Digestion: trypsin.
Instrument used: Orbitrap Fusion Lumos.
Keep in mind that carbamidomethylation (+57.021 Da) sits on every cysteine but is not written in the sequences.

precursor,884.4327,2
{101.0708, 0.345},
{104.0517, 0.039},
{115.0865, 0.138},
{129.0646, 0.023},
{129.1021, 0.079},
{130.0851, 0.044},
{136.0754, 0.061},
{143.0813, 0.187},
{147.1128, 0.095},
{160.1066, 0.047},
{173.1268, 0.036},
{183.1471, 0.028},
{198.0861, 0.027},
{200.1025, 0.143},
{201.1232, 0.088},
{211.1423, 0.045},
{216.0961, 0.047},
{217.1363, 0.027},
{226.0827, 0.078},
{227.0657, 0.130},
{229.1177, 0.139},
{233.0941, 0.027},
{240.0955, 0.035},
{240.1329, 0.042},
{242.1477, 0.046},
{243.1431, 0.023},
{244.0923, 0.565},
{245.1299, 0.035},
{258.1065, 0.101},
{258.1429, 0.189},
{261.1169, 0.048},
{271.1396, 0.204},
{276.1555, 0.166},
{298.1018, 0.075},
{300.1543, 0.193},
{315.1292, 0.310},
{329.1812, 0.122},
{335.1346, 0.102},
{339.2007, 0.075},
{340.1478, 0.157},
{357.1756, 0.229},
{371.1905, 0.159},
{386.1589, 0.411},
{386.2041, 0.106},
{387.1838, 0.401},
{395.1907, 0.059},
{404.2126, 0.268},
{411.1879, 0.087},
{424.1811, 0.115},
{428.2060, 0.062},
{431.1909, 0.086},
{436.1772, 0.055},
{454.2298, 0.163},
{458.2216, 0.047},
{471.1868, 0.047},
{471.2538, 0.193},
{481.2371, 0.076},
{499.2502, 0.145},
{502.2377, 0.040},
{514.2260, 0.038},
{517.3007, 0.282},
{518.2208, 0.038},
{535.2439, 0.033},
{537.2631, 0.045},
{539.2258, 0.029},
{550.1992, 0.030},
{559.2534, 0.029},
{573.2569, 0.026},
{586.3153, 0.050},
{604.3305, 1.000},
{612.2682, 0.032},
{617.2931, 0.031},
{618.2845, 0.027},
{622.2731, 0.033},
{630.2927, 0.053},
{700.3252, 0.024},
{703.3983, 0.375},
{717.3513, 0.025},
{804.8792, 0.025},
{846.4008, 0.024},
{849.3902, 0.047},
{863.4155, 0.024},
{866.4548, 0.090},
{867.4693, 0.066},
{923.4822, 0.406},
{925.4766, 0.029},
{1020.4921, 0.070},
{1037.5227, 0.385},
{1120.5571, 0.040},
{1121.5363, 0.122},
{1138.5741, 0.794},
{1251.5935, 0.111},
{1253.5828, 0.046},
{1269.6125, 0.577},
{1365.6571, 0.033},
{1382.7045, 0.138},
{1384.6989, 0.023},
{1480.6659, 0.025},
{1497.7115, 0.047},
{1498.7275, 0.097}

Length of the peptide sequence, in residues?
A total of 16 residues.

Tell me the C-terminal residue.
Lysine, written K.

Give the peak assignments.
y1+ at 147.1128, y2+ at 276.1555, y3+ at 404.2126, y4+ at 517.3007, y5+ at 604.3305, y6+ at 703.3983, y7+ at 866.4548, y8+ at 923.4822, y9+ at 1037.5227, y10+ at 1138.5741, y11+ at 1269.6125, y12+ at 1382.7045, y13+ at 1497.7115, b2+ at 143.0813, b3+ at 271.1396, b5+ at 499.2502, b6+ at 630.2927, y1-H2O+ at 129.1021, y1-NH3+ at 130.0851, y2-H2O+ at 258.1429, y3-H2O+ at 386.2041, y3-NH3+ at 387.1838, y5-H2O+ at 586.3153, y9-NH3+ at 1020.4921, y10-H2O+ at 1120.5571, y10-NH3+ at 1121.5363, y11-H2O+ at 1251.5935, y14-NH3++ at 804.8792, b5-H2O+ at 481.2371, a2+ at 115.0865, a3+ at 243.1431, a5+ at 471.2538, int. SL-CO at 173.1268, int. TN-H2O at 198.0861, int. AQ at 200.1025, int. SL at 201.1232, int. TN at 216.0961, int. LM-CO at 217.1363, int. DL at 229.1177, int. MT at 233.0941, int. QE-H2O at 240.0955, int. LQ at 242.1477, int. QD at 244.0923, int. LM at 245.1299, int. QE at 258.1065, int. AQD at 315.1292, int. SLQ at 329.1812, int. NGY at 335.1346, int. QDL at 357.1756, int. LQE at 371.1905, int. SLQE at 458.2216, Q immonium at 101.0708, M immonium at 104.0517, Y immonium at 136.0754

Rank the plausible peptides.
AAQDLMTNGYVSLQEK
Probability correct: 0.99

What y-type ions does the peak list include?
y1, y2, y3, y4, y5, y6, y7, y8, y9, y10, y11, y12 and y13.

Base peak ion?
m/z 604.3305 represents y5+, namely the last 5 residues (SLQEK), charge 1+.

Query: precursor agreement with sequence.
Computed m/z 884.4327, giving 0.0 ppm error.

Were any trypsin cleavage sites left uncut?
It has none.